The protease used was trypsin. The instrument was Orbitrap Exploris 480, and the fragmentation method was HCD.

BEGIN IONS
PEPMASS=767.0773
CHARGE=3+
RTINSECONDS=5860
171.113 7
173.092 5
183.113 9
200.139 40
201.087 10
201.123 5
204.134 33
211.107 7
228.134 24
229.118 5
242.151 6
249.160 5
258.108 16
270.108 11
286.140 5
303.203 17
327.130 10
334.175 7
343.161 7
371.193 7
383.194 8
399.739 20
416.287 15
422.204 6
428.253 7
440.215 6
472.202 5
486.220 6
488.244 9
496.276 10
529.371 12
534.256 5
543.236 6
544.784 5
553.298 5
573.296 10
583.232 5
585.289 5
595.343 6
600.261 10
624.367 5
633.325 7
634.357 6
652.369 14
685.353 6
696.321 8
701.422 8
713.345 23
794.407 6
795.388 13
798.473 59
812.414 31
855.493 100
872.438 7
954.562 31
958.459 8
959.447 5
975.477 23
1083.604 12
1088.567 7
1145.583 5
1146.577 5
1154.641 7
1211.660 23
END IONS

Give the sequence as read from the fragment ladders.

For the precursor at m/z 767.0773 in charge state 3+, the neutral mass is 2298.210 Da.

Stepping through the y ions from the C-terminus, beginning from water plus a proton (19.018):
y2 204.134: +185.116 = a gap that may be G + K (this step gives no order)
y3 303.203: +99.069 = V
y4 416.287: +113.084 = L/I
y5 529.371: +113.084 = L/I
y7 701.422: +172.051 = a gap that may be D + G (this step gives no order)
y8 798.473: +97.051 = P
y9 855.493: +57.020 = G
y10 954.562: +99.069 = V
y11 1083.604: +129.042 = E
y12 1154.641: +71.037 = A
y13 1211.660: +57.019 = G
Step from the last y ion to MH+: 1087.56 = unidentified residues

b series, reading in from the N-terminus, initial value a proton (1.007):
b2 228.134: +227.127 = a gap that may be A + R, or L/I + N, or Q + V (this step gives no order)
b3 343.161: +115.027 = D
b4 472.202: +129.041 = E
b5 543.236: +71.034 = A
b6 600.261: +57.025 = G
b7 713.345: +113.084 = L/I
b8 812.414: +99.069 = V
b9 975.477: +163.063 = Y
b10 1088.567: +113.090 = L/I
b11 1145.583: +57.016 = G

From these steps alone: <227.127>DEAGLVYLGAEVGP<172.051>LLV<185.116>. I and L are not distinguished.

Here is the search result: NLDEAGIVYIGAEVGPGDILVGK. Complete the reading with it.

- NL: calculated 227.127, observed 227.127
- GD: calculated 172.048, observed 172.051
- GK: calculated 185.116, observed 185.116
Peptide mass: 2298.211 Da (calculated).

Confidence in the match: 99%
Annotation:
- 855.493: y(9)
- 798.473: y(8)
- 200.139: a(2)
- 204.134: y(2)
- 812.414: b(8)
- 954.562: y(10)
- 228.134: b(2)
- 713.345: b(7)
- 1211.660: y(13)
- 975.477: b(9)
- 399.739: y(8)^2+
- 303.203: y(3)
- 258.108: int EAG
- 416.287: y(4)
- 795.388: b(8)-NH3
- 1083.604: y(11)
- 529.371: y(5)
- 270.108: int PGD
- 600.261: b(6)
- 327.130: int GPGD
- 496.276: int PGDIL
- 201.087: int EA
- 701.422: y(7)
- 383.194: int EVGP
- 696.321: b(7)-NH3
- 958.459: b(9)-NH3
- 334.175: int YIG
- 343.161: b(3)
- 211.107: b(2)-NH3
- 371.193: int EAGI
- 1088.567: b(10)
- 428.253: y(9)^2+
- 1154.641: y(12)
- 171.113: int GI
- 543.236: b(5)
- 685.353: a(7)
- 595.343: int PGDILV
- 242.151: int AGI
- 794.407: b(8)-H2O
- 201.123: int LD-CO
- 472.202: b(4)
- 286.140: int EVG
- 229.118: int LD
- 583.232: b(6)-NH3
- 1146.577: b(11) iso1
- 173.092: int EA-CO
- 1145.583: b(11)